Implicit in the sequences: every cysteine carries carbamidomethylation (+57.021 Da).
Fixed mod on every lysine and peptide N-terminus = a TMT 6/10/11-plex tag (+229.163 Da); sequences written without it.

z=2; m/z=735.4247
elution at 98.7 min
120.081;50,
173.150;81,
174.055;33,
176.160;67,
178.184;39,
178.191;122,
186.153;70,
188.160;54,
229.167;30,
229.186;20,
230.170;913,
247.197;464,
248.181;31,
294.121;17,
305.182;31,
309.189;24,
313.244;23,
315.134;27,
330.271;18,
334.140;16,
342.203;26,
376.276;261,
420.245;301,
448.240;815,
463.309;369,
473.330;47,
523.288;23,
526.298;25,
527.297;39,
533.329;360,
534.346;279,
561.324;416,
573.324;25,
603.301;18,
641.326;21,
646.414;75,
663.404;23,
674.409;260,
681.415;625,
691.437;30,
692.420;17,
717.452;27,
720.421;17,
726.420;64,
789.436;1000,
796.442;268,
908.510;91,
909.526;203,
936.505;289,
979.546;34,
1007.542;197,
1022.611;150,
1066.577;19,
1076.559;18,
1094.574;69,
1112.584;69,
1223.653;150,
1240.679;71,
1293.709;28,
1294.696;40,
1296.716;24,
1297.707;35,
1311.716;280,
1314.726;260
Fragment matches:
376.28,y_1
463.31,y_2
534.35,y_3
681.42,y_4
796.44,y_5
909.53,y_6
1022.61,y_7
448.24,b_1
561.32,b_2
674.41,b_3
789.44,b_4
936.51,b_5
1007.54,b_6
1094.57,b_7
663.40,y_4-H2O
1076.56,b_7-H2O
420.25,a_1
533.33,a_2
646.41,a_3
908.51,a_5
979.55,a_6
1066.58,a_7
726.42,precursor-H2O 2+
334.14,int(DFA)
342.20,int(LLD)
120.08,imm. F
230.17,tag ion
Candidate peptides:
1. W[Dioxidation]LLDFASK: 0.90
Formula: C64[13C]8H110N12[15N]2O18 | Mass error: +1.1 ppm | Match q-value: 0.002 | Source protein: Long-chain-fatty-acid--CoA ligase 1 (ACSL1, P33121) | Location: 388-395 | Precursor neutral mass: 1468.835 Da

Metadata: The sample comes from Homo sapiens. For digestion, trypsin was used. The mass spectrometer used was Q Exactive, with HCD as the fragmentation method.